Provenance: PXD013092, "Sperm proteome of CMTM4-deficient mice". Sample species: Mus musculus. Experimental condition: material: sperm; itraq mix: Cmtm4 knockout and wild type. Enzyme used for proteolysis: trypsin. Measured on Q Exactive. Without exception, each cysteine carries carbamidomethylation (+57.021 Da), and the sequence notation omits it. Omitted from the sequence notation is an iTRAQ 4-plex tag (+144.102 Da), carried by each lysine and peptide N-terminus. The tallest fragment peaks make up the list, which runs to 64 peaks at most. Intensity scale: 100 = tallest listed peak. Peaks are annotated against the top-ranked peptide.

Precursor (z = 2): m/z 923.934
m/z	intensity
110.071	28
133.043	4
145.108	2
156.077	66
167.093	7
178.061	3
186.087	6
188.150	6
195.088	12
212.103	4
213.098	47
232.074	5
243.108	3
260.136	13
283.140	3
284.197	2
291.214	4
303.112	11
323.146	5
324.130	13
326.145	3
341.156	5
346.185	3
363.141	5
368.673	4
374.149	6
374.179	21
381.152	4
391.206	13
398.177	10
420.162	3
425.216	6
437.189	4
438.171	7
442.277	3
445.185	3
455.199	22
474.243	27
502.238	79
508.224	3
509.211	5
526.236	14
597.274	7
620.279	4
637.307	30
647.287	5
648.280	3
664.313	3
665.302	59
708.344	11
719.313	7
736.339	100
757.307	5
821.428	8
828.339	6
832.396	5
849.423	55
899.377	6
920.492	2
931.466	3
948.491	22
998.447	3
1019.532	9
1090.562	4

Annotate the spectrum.
156.077 -> y1; 213.098 -> y2; 341.156 -> y3; 398.177 -> y4; 455.199 -> y5; 526.236 -> y6; 597.274 -> y7; 757.307 -> y8; 828.339 -> y9; 899.377 -> y10; 998.447 -> y11; 260.136 -> b1; 374.179 -> b3; 502.238 -> b4; 665.302 -> b5; 736.339 -> b6; 849.423 -> b7; 948.491 -> b8; 1019.532 -> b9; 1090.562 -> b10; 195.088 -> y2-H2O; 323.146 -> y3-H2O; 324.130 -> y3-NH3; 381.152 -> y4-NH3; 438.171 -> y5-NH3; 509.211 -> y6-NH3; 647.287 -> b5-H2O; 648.280 -> b5-NH3; 719.313 -> b6-NH3; 832.396 -> b7-NH3; 931.466 -> b8-NH3; 346.185 -> a3; 474.243 -> a4; 637.307 -> a5; 708.344 -> a6; 821.428 -> a7; 920.492 -> a8; 186.087 -> int GQ; 232.074 -> int AC; 243.108 -> int GGQ; 284.197 -> int ALV; 303.112 -> int AAC; 374.149 -> int AACA; 110.071 -> immonium H; 133.043 -> immonium C(cam); 145.108 -> cleaved tag

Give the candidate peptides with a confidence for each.
DGGQYALVAACAAGGQGH (0.99)

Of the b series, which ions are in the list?
b1, b3, b4, b5, b6, b7, b8, b9 and b10.

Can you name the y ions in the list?
y1, y2, y3, y4, y5, y6, y7, y8, y9, y10 and y11.